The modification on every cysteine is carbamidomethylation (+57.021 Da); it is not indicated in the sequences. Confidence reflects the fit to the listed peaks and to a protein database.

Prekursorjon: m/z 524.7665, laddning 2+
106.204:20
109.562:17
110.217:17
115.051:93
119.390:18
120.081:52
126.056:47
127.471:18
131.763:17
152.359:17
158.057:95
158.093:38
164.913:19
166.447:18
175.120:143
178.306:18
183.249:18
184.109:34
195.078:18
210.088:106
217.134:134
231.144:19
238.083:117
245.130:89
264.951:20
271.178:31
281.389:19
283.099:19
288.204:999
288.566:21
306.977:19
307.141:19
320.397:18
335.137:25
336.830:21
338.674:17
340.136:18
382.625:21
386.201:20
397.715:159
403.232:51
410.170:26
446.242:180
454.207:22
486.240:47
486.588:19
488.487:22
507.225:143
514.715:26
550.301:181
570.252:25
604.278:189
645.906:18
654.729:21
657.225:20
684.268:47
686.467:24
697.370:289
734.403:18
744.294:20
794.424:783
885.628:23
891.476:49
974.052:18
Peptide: [+43.0058]-NPPFFDIR (confidence 99%)
PTMs: carbamylation on the N-terminus; Monoisotopic mass: 1047.5138 Da; Error: +4.4 ppm; Bond coverage: 7 of 7; Protein match: Titin (TTN, Q8WZ42); Residues: 9078-9085; Species: Homo sapiens; Measured neutral mass: 1047.518 Da
Interpreted peaks:
106.204:20 <none>
109.562:17 <none>
110.217:17 <none>
115.051:93 <none>
119.390:18 <none>
120.081:52 <immonium F>
126.056:47 <none>
127.471:18 <none>
131.763:17 <none>
152.359:17 <none>
158.057:95 <b1>
158.093:38 <y1-NH3>
164.913:19 <none>
166.447:18 <none>
175.120:143 <y1>
178.306:18 <none>
183.249:18 <none>
184.109:34 <none>
195.078:18 <none>
210.088:106 <none>
217.134:134 <internal PF-CO>
231.144:19 <none>
238.083:117 <b2-NH3>
245.130:89 <internal PF>
264.951:20 <none>
271.178:31 <y2-NH3>
281.389:19 <none>
283.099:19 <none>
288.204:999 <y2>
288.566:21 <none>
306.977:19 <none>
307.141:19 <none>
320.397:18 <none>
335.137:25 <b3-NH3>
336.830:21 <none>
338.674:17 <none>
340.136:18 <none>
382.625:21 <none>
386.201:20 <y3-NH3>
397.715:159 <y6^2+>
403.232:51 <y3>
410.170:26 <internal FFD>
446.242:180 <y7^2+>
454.207:22 <none>
486.240:47 <none>
486.588:19 <none>
488.487:22 <none>
507.225:143 <internal PFFD>
514.715:26 <none>
550.301:181 <y4>
570.252:25 <none>
604.278:189 <internal PPFFD>
645.906:18 <none>
654.729:21 <none>
657.225:20 <none>
684.268:47 <none>
686.467:24 <none>
697.370:289 <y5>
734.403:18 <none>
744.294:20 <none>
794.424:783 <y6>
885.628:23 <none>
891.476:49 <y7>
974.052:18 <none>

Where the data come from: The origin of the sample is Homo sapiens. Sample details: clinical group: histologically normal; time: adult; material: heart; extract: basic reversed-phase peptide fractionation; method: basic reversed-phase fractionation, LTQ Orbitrap Velos; fraction: 22. Digestion: trypsin. Ions fragmented via HCD.